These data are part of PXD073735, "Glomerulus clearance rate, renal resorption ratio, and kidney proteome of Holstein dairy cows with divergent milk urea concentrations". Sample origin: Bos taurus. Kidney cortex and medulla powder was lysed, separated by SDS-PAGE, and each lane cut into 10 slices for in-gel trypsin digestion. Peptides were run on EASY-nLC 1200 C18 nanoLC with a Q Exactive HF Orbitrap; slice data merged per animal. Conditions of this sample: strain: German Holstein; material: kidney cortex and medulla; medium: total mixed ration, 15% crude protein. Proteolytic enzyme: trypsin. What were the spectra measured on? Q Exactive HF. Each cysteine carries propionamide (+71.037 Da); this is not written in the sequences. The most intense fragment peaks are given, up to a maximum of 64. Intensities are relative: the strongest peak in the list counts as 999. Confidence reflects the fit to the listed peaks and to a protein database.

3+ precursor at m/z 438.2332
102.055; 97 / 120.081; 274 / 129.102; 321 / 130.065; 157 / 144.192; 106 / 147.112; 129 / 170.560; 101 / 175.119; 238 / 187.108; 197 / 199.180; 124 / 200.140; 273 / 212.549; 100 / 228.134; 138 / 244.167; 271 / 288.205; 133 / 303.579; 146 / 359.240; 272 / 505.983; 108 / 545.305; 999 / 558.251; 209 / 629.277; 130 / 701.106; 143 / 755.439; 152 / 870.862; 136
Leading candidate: NLENSPLGEALR
Estimated probability: 99%
Other contenders: none found
PTMs: none | Molecular formula: C55H93N17O20 | Monoisotopic mass: 1311.6783 Da | Share of listed intensity explained: 51% | Protein's organism: Bos taurus | Observed mass: 1311.678 Da | Order not shown by the fragments: N1-L2, E3-S5, P6-L7, G8-E9
Matched peaks:
  102.055 Imm-E
  175.119 y1+
  200.140 a2+
  228.134 b2+
  288.205 y2+
  359.240 y3+
  545.305 y5+
  558.251 b5+
  755.439 y7+